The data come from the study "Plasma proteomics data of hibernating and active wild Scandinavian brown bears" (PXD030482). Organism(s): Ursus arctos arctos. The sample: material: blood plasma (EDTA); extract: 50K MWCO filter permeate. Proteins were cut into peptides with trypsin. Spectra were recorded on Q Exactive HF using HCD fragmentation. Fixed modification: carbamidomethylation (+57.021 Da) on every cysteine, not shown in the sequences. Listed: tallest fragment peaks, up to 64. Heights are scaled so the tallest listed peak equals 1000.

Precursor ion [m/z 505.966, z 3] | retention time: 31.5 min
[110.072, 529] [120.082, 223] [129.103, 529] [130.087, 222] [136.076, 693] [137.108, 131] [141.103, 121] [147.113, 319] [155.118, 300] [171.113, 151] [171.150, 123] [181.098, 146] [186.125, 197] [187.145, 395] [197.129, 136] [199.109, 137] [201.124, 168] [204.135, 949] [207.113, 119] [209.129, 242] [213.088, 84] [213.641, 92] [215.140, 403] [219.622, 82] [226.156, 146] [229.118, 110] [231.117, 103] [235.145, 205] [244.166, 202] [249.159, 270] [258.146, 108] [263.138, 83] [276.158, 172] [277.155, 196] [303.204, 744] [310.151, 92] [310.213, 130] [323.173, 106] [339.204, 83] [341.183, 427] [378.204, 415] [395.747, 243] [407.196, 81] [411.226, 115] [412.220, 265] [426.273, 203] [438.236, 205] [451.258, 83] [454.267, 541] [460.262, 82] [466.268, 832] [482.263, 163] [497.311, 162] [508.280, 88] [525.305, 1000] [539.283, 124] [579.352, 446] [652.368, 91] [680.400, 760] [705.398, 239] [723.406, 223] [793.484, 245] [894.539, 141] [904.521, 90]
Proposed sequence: (+26.02)-AKDIAPTLTLYVGK (0.85); else something else (0.15)
Mods: an acetaldehyde adduct on the N-terminus | Monoisotopic mass: 1514.8708 Da | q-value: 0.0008
Fragment annotation:
m/z 129.10: y(1)-H2O
m/z 130.09: y(1)-NH3
m/z 136.08: immonium Y
m/z 147.11: y(1)
m/z 171.11: int. PT-CO
m/z 181.10: int. PT-H2O
m/z 186.13: y(2)-H2O
m/z 187.15: int. TL-CO
m/z 197.13: int. TL-H2O
m/z 199.11: int. PT
m/z 201.12: int. DI-CO
m/z 204.14: y(2)
m/z 209.13: b(2)-NH3
m/z 215.14: int. TL
m/z 226.16: b(2)
m/z 229.12: int. DI
m/z 235.15: int. YV-CO
m/z 249.16: int. LY-CO
m/z 263.14: int. YV
m/z 277.16: int. LY
m/z 303.20: y(3)
m/z 323.17: b(3)-H2O
m/z 341.18: b(3)
m/z 378.20: int. TLY
m/z 426.27: a(4)
m/z 454.27: b(4)
m/z 466.27: y(4)
m/z 497.31: a(5)
m/z 508.28: b(5)-NH3
m/z 525.31: b(5)
m/z 579.35: y(5)
m/z 680.40: y(6)
m/z 705.40: b(7)-H2O
m/z 723.41: b(7)
m/z 793.48: y(7)
m/z 894.54: y(8)